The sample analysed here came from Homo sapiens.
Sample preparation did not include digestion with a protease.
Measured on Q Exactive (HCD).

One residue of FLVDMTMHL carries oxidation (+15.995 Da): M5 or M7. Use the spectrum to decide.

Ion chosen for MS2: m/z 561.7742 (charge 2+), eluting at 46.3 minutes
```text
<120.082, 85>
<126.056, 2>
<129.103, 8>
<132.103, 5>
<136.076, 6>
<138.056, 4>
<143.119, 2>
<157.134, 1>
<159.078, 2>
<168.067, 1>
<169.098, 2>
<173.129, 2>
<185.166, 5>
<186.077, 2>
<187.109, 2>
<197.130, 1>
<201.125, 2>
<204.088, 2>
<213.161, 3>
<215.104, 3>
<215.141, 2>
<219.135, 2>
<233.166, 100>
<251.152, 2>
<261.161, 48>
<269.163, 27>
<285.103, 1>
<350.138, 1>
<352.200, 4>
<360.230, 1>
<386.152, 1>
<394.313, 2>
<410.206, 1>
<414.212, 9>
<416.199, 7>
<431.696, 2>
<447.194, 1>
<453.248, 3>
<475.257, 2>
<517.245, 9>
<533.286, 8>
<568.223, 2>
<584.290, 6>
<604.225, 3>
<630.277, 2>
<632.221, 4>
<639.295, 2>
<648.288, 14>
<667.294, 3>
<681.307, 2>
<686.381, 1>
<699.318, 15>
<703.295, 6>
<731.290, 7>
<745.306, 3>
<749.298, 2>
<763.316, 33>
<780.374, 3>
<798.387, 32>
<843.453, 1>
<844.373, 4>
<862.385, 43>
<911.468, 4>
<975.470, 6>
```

Ion evidence (y(3) at 416.199 and y(4) at 517.245) fits M7, not M5. Site = M7; peptide = FLVDMTM[Oxidation]HL.

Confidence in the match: confident
Peak labels: 120.082: imm(F), 132.103: y(1), 185.166: internal-LV-CO, 187.109: internal-VD-CO, 213.161: internal-LV, 215.104: internal-VD, 233.166: a(2), 251.152: y(2)-H2O, 261.161: b(2), 269.163: y(2), 285.103: internal-M[Oxidation]H, 352.200: y(3)-CH4SO, 360.230: b(3), 386.152: internal-TM[Oxidation]H, 416.199: y(3), 431.696: y(7)^2+, 447.194: internal-VDMT, 453.248: y(4)-CH4SO, 475.257: b(4), 517.245: y(4), 584.290: y(5)-CH4SO, 630.277: y(5)-H2O, 648.288: y(5), 699.318: y(6)-CH4SO, 745.306: y(6)-H2O, 763.316: y(6), 798.387: y(7)-CH4SO, 844.373: y(7)-H2O, 862.385: y(7), 911.468: y(8)-CH4SO, 975.470: y(8)